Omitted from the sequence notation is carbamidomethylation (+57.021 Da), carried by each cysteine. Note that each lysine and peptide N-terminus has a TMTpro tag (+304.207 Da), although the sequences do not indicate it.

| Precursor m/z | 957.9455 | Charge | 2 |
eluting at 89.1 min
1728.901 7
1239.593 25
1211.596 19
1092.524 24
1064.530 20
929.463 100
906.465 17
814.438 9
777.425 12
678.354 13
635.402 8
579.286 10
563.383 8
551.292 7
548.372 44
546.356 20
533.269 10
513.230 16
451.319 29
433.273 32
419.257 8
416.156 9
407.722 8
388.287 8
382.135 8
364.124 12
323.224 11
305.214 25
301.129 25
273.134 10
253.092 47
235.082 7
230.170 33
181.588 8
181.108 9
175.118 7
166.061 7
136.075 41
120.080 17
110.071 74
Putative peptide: QLH[Oxidation]DDYFYHDEL
Est. probability: 0.75
Peak identities: 110.07 = immonium H; 120.08 = immonium F; 136.08 = immonium Y; 253.09 = int. HD; 273.13 = int. YH-CO; 301.13 = int. YH; 305.21 = whole tag; 364.12 = int. HDE-H2O; 382.14 = int. HDE; 416.16 = int. YHD; 433.27 = b1; 513.23 = y4; 546.36 = b2; 814.44 = b4; 929.46 = b5; 1064.53 = a6; 1092.52 = b6; 1211.60 = a7; 1239.59 = b7

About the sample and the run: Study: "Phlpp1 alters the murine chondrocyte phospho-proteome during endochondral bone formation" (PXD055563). Sample species: Mus musculus. The sample: material: chondrocytes; extract: total protein (unenriched); fraction: 12. The proteins had been digested by trypsin. Measured on Orbitrap Fusion Lumos.